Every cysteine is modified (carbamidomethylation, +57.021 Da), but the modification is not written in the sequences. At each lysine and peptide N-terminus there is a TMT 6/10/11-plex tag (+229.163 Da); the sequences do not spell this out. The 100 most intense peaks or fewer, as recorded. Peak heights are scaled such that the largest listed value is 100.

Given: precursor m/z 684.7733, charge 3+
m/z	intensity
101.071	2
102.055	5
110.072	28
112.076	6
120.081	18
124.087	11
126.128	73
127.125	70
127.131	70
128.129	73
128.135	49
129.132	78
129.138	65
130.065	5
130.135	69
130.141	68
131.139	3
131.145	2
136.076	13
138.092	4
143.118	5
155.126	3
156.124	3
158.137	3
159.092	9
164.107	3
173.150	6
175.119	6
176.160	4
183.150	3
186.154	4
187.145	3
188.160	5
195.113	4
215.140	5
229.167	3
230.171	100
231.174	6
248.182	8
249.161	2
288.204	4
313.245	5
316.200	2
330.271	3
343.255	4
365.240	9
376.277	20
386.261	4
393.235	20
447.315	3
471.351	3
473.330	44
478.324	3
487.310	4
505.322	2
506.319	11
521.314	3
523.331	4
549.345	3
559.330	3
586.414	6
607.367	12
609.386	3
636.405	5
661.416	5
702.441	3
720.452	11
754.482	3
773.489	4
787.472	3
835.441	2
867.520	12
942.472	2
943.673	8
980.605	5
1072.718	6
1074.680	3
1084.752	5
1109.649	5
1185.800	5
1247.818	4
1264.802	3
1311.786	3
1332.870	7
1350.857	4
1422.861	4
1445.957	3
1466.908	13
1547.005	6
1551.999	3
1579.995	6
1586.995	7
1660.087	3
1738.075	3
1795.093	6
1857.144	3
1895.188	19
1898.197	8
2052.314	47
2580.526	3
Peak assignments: 376.28 is y1, 473.33 is y2, 586.41 is y3, 943.67 is y4, 1072.72 is y5, 1185.80 is y6, 1332.87 is y7, 1445.96 is y8, 1547.01 is y9, 1660.09 is y10, 393.24 is b1, 506.32 is b2, 607.37 is b3, 720.45 is b4, 867.52 is b5, 980.61 is b6, 1109.65 is b7, 1466.91 is b8, 1580.00 is b9, 702.44 is b4-H2O, 365.24 is a1, 478.32 is a2, 1552.00 is a9, 2052.31 is prec, 102.06 is Imm-E, 120.08 is Imm-F, 136.08 is Imm-Y, 230.17 is whole tag, 126.13 is reporter, 127.13 is reporter, 127.13 is reporter, 128.13 is reporter, 128.14 is reporter, 129.13 is reporter, 129.14 is reporter, 130.14 is reporter, 130.14 is reporter, 131.14 is reporter, 131.15 is reporter, 231.17 is whole tag+i
Interpretation: YITLFIEKLPK, 99%
Mods: only the fixed ones
Formula: C92[13C]12H169N16[15N]3O22
Calculated monoisotopic mass: 2051.3003 Da
Backbone bonds with an ion: 10 of 10
From protein: STAM-binding protein (STAMBP, O95630)
Location: 66-76
Observed mass: 2051.298 Da

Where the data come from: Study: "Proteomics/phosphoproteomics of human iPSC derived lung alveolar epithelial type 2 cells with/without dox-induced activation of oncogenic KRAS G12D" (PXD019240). Origin (species): Homo sapiens. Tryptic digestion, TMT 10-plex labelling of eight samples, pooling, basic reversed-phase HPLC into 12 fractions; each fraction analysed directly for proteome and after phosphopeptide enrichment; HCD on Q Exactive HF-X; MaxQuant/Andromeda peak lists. Experimental condition: strain: iPSC line with NKX2-1 GFP and SFTPC tdTomato reporters; material: iPSC-derived alveolar epithelial type 2 cells; genotype: doxycycline-inducible KRAS G12D in AAVS1; extract: whole proteome; tmt mix: doxycycline vs vehicle. Proteolytic enzyme: trypsin. For these measurements the instrument was Q Exactive HF-X. Fragment peaks have been charge-reduced to 1+ wherever their charge could be determined.